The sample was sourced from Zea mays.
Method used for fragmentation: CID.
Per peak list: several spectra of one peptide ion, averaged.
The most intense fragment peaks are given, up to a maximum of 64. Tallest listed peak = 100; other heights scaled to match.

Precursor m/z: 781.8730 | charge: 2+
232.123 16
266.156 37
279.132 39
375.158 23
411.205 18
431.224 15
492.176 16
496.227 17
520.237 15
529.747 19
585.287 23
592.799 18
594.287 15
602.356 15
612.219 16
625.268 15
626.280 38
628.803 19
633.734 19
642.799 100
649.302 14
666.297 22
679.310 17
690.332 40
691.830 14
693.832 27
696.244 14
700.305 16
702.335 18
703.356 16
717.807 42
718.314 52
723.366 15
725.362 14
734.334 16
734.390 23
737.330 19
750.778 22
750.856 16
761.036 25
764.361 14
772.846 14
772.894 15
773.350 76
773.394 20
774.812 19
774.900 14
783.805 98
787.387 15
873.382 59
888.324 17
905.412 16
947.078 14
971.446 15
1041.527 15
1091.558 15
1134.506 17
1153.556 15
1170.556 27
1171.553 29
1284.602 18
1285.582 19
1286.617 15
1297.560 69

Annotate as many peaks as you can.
[(279.132, "y2"), (690.332, "y6"), (971.446, "y9"), (1134.506, "y10"), (1297.560, "y11"), (717.807, "y12^2"), (266.156, "b2"), (649.302, "b5"), (873.382, "b7"), (1170.556, "b10"), (1284.602, "b11"), (642.799, "b11^2"), (375.158, "y3-H2O"), (411.205, "b3-H2O"), (718.314, "b6-H2O"), (520.237, "b9-H2O^2"), (1153.556, "b10-NH3"), (772.846, "precursor-H2O^2"), (773.350, "precursor-NH3^2"), (1171.553, "b10 13C")]

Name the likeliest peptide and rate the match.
{"KHYYGSHPSINPY": "very strong"}

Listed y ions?
y2, y6, y9, y10, y11 and y12.